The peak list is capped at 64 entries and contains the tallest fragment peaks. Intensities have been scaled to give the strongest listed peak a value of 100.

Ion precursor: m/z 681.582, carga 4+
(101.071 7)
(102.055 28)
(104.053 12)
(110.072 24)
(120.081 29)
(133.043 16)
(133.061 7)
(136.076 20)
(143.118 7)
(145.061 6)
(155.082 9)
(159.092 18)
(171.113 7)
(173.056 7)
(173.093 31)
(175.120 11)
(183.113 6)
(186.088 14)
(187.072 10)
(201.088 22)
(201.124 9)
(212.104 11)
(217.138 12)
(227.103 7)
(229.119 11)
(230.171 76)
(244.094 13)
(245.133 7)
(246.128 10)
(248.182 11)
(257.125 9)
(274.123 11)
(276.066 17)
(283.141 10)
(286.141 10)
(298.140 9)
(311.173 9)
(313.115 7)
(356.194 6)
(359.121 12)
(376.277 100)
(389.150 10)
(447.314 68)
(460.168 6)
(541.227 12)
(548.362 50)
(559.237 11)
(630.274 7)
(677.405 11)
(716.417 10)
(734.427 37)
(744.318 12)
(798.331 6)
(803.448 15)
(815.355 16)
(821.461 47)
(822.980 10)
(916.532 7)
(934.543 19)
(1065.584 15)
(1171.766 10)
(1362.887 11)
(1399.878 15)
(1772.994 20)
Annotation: 102.055 [imm E]; 104.053 [imm M]; 133.043 [imm C(cam)]; 143.118 [VA-28 internal]; 145.061 [GS internal]; 171.113 [VA internal]; 173.056 [DG internal]; 173.093 [a2]; 183.113 [LS-18 internal]; 186.088 [AN internal]; 187.072 [EG internal]; 201.088 [b2]; 201.124 [LS internal]; 217.138 [IM-28 internal]; 229.119 [LD internal]; 230.171 [tag ion]; 244.094 [DGA internal]; 245.133 [IM internal]; 246.128 [C(cam)I-28 internal]; 257.125 [ANA internal]; 274.123 [C(cam)I internal]; 276.066 [DC(cam) internal]; 286.141 [DVA internal]; 356.194 [VANA internal]; 359.121 [DGAD internal]; 376.277 [y1]; 389.150 [DC(cam)I internal]; 447.314 [y2]; 460.168 [b5]; 541.227 [b6-18]; 548.362 [y3]; 559.237 [b6]; 630.274 [b7]; 677.405 [y4]; 716.417 [y5-18]; 734.427 [y5]; 744.318 [b8]; 798.331 [b9-17]; 803.448 [y6-18]; 815.355 [b9]; 821.461 [y6]; 916.532 [y7-18]; 934.543 [y7]; 1065.584 [y8]
Sequence: AEGSDVANAVLDGADC(cam)IMLSGETAK(tmt) - almost certain
Monoisotopic mass: 2722.2993 Da | Matched intensity: 76% | Source protein: Pyruvate kinase PKM (PKM, P14618) | Taxon: Homo sapiens

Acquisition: Sampled organism(s): Homo sapiens. Sample details: strain: iPSC line with NKX2-1 GFP and SFTPC tdTomato reporters; material: iPSC-derived alveolar epithelial type 2 cells; genotype: doxycycline-inducible KRAS G12D in AAVS1; extract: whole proteome; tmt mix: doxycycline vs vehicle. Digested with trypsin. Instrument for these spectra: Q Exactive HF-X. Charge deconvolution was applied to those fragments whose charge was readable.